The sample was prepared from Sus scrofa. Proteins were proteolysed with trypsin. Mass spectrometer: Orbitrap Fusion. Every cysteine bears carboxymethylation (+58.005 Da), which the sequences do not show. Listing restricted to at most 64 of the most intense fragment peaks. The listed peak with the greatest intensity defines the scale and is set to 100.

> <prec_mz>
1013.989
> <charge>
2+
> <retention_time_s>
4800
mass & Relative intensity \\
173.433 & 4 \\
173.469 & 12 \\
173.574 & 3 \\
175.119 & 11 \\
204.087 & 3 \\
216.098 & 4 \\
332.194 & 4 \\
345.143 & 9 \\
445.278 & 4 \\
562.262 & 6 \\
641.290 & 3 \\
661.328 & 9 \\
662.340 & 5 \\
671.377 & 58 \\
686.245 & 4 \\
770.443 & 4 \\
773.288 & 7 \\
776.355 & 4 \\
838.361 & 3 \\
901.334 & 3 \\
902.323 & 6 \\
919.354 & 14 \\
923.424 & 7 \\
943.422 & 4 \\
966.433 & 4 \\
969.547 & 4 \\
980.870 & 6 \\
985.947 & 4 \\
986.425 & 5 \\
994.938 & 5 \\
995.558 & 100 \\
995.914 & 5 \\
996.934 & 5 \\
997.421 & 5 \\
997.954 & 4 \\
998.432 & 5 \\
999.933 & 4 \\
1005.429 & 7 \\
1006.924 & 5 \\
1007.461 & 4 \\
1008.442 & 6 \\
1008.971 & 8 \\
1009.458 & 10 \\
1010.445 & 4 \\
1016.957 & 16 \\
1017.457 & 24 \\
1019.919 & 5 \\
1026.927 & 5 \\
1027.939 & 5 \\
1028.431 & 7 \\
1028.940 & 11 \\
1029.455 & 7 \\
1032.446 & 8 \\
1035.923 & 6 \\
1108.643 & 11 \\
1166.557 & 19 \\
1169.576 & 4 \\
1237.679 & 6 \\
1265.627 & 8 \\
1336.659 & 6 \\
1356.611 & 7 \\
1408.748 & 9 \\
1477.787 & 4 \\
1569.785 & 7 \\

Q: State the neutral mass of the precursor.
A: (m/z − 1.00728) × 2 = 2025.963 Da.

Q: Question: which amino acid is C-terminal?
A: Lysine, symbol K.

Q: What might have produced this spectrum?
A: SQELCGNEIPQVPELGQK
Posterior probability: 99%
Competing matches: nothing close

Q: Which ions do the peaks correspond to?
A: 216.098 (b2), 332.194 (y3), 345.143 (b3), 445.278 (y4), 671.377 (y6), 770.443 (y7), 773.288 (b7-NH3), 901.334 (b8-H2O), 902.323 (b8-NH3), 919.354 (b8), 995.558 (y9), 1032.446 (b9), 1108.643 (y10), 1237.679 (y11), 1356.611 (b12), 1408.748 (y13), 1569.785 (y14)

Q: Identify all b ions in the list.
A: b2, b3, b8, b9 and b12.

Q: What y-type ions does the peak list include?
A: y3, y4, y6, y7, y9, y10, y11, y13 and y14.

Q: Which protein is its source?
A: PZP alpha-2-macroglobulin like (PZP, A0A8D0PV72), residues 930 to 947 (shared; other genes: 43).